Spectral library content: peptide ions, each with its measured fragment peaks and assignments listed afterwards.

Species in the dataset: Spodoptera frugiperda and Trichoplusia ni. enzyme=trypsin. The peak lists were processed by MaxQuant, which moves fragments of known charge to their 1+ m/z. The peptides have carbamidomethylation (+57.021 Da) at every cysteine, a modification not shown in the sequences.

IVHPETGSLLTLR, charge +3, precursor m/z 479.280
120.081 2
136.075 2
147.112 3
169.134 3
173.129 4 internal-SL-CO
175.119 20 y1+
178.212 5
180.628 2
183.149 2
187.144 3 internal-LT-CO
199.180 2
201.124 2 internal-SL
215.139 4 internal-LT
227.104 4 internal-PE
235.117 3 internal-HP
237.135 3 internal-VH
251.671 3 y4++
271.176 4 y2-NH3+
288.202 13 y2+
318.309 2
326.166 2
332.207 2 b3-H2O+
337.189 3
350.220 35 b3+
372.225 3 y3-NH3+
385.174 3 internal-PETG
389.251 100 y3+
402.209 3 b8-H2O++
411.212 3 b8++
444.750 3
454.191 5
484.324 10 y4-H2O+
502.336 99 y4+
567.280 3
576.315 3 b5+
615.422 18 y5+
644.310 3
677.354 2
702.454 7 y6+
712.381 5
716.374 3 b7-H2O+
734.386 13 b7+
759.485 3
793.427 3 a8+
803.408 45 b8-H2O+
821.417 44 b8+
906.511 3 a9+
916.478 17
934.501 14 b9+
ID confidence: confident

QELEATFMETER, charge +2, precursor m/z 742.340
129.066 3
136.076 3
149.045 1
159.091 1
175.119 14 y1+
178.238 2
195.077 8
212.103 15
213.087 7
215.139 4 internal-EL-CO
230.114 20 a2+
240.098 22 b2-H2O+
241.080 8 b2-NH3+
243.135 15 internal-EL
244.165 11
258.108 27 b2+
265.119 3
284.125 3
293.113 3
299.061 8
304.164 3 y2+
308.125 1
308.161 3
314.171 5 internal-LEA
326.172 6
353.182 11 b3-H2O+
354.166 21 b3-NH3+
359.028 6
371.192 10 b3+
388.185 3 y3-NH3+
405.210 14 y3+
415.037 2
440.288 3
454.230 3
455.211 1
482.226 9 b4-H2O+
483.210 12 b4-NH3+
508.238 1
516.240 1 y4-H2O+
534.251 15 y4+
553.262 3 b5-H2O+
554.251 3 b5-NH3+
637.289 6
655.301 3
665.293 30 y5+
756.425 4
795.339 1 y6-NH3+
812.361 49 y6+
869.386 3
895.401 3 y7-H2O+
913.409 82 y7+
940.420 3
942.503 7
966.438 10 y8-H2O+
984.447 100 y8+
1089.572 5
1095.474 16 y9-H2O+
1113.489 86 y9+
1182.551 1
1208.547 3
1226.572 94 y10+
1355.615 7 y11+
1447.653 11
1465.665 73
ID confidence: confident

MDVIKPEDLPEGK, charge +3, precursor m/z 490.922
120.081 12
129.102 43 y1-H2O+
130.086 3 y1-NH3+
136.075 8
147.112 7 y1+
169.134 2
174.058 7
175.120 2
183.056 6
183.149 6 internal-LP-CO
185.165 5
186.123 5 y2-H2O+
187.108 8 y2-NH3+
199.108 2 internal-PE-CO
201.069 9
204.135 18 y2+
211.143 2 internal-LP
215.103 9 internal-DV
219.079 11 a2+
227.103 5 internal-PE
242.186 9 internal-IK
247.075 17 b2+
327.129 2
328.188 2 internal-DVI
346.144 3 b3+
359.205 8
402.982 11
412.218 3 y4-H2O+
420.993 13
430.229 29 y4+
433.744 5
442.723 8 y8++
455.219 2
470.281 10
472.288 6
474.920 2
534.243 2
543.312 13 y5+
555.316 2
556.327 5
581.314 6
583.312 7
619.322 2
620.326 3
622.287 3
658.345 3 y6+
694.397 2
699.416 2
769.346 9
787.389 2 y7+
794.445 2
795.448 11
797.411 5
800.457 6
809.402 5
866.456 8
867.474 3
869.447 3
884.438 100 y8+
910.476 3
1012.530 43 y9+
1125.620 3 y10+
1224.685 7 y11+
1339.712 35 y12+
ID confidence: confident

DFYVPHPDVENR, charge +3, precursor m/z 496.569
120.081 10 imm F
129.102 1
130.065 1
136.076 14 imm Y
166.061 9
172.075 1
175.087 7
175.118 1 y1+
178.235 1
190.086 2
207.125 8
217.097 3
235.109 50 a2+
235.145 8 internal-YV-CO
245.092 1 b2-H2O+
263.103 6 b2+
263.139 2 internal-YV
283.144 2
289.162 4 y2+
334.188 3 internal-VPH
355.179 1
380.161 1
426.166 1 b3+
517.274 9 y4+
632.301 4 y5+
712.328 2 y6-NH3+
716.393 2
729.354 100 y6+
782.394 1
848.402 4 y7-H2O+
866.414 25 y7+
963.466 61 y8+
1062.533 8 y9+
1225.600 6 y10+
ID confidence: confident